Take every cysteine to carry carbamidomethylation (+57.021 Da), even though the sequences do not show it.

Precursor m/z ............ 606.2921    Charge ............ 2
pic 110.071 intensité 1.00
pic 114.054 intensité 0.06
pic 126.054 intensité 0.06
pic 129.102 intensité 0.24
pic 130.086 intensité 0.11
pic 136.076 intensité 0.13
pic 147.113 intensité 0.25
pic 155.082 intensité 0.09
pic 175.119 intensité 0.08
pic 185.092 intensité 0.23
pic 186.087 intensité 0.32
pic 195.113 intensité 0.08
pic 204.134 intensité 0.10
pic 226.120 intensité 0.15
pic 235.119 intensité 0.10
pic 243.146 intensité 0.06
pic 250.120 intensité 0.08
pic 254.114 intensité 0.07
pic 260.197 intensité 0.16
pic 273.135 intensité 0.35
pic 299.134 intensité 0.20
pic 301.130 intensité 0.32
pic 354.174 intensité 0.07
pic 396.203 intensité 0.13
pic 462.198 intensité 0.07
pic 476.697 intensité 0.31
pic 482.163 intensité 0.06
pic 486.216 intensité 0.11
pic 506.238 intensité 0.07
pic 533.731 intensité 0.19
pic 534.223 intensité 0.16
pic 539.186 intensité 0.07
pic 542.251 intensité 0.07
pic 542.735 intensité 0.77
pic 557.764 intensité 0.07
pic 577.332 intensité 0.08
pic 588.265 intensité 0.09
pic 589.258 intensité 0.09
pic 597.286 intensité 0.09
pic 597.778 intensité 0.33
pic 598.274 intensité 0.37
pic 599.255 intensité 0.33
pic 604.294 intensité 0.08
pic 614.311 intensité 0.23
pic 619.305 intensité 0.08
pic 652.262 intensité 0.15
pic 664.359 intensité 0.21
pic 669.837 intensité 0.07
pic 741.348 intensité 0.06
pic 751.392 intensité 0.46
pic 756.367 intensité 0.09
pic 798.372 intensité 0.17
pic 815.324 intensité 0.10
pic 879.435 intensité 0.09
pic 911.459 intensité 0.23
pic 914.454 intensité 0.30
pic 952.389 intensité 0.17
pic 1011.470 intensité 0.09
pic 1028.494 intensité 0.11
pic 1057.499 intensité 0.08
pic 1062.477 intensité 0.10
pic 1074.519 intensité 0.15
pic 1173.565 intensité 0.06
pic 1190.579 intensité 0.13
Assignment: HYLGHNDDIK (99%)
Elemental formula: C53H78N16O17
Calculated mass: 1210.5731 Da
Share of listed intensity explained: 40%
Cleavages seen: 7 of 9
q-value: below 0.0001
Measured neutral mass: 1210.570 Da
Stretches of unproven order: N6-D8
Annotation: 110.071 (Imm-H); 129.102 (y1-H2O); 130.086 (y1-NH3); 136.076 (Imm-Y); 147.113 (y1); 260.197 (y2); 273.135 (a2); 301.130 (b2); 396.203 (b3-H2O); 476.697 (b8 2+); 482.163 (int. HNDD); 597.286 (precursor-H2O 2+); 597.778 (precursor-NH3 2+); 604.294 (y5); 741.348 (y6); 798.372 (y7); 911.459 (y8); 952.389 (b8); 1057.499 (y9-NH3); 1074.519 (y9)

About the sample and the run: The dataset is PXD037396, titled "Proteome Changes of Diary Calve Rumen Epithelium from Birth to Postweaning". The biological source of the sample is Bos taurus. Proteins were proteolysed with trypsin. Acquisition: HCD on Q Exactive HF.